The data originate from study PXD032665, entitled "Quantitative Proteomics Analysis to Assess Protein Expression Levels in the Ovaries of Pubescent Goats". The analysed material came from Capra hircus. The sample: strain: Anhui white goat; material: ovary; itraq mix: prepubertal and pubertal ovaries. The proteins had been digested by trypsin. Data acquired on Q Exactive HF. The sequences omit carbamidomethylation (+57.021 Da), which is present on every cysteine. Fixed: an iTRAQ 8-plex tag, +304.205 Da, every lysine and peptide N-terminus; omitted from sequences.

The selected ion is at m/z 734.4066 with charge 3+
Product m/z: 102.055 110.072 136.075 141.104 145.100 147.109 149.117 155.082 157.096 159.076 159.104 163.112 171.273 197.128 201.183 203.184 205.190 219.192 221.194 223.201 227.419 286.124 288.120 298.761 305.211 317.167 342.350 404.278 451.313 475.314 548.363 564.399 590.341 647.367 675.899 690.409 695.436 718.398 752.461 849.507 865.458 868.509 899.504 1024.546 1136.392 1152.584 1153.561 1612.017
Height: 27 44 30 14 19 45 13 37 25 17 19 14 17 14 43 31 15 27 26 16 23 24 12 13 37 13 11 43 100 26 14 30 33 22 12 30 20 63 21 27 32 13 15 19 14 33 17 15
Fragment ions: 451.313: y(1) +K | 564.399: y(2) +I | 695.436: y(3) +M | 752.461: y(4) +G | 849.507: y(5) +P | 404.278: b(1) +V | 475.314: b(2) +A | 590.341: b(3) +N(deam) | 647.367: b(4) +G | 718.398: b(5) +A | 865.458: b(6) +F | 1152.584: b(9) +TGE | 102.055: immonium E | 305.211: tag ion
Possible sequences: {"VAN(deam)GAFTGEISPGMIK": "confident, 99%"}
PTMs: deamidation on N3
Formula: C84[13C]14H161N23[15N]2O29S
Calculated monoisotopic mass: 2200.2023 Da
Mass error: -2.0 ppm
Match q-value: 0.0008
Source protein: Triosephosphate isomerase (TPI1, A0A452ET55)
Protein positions: 116-131
Organism: Capra hircus
Order not fixed by the main ion series: T7-E9, I10-S11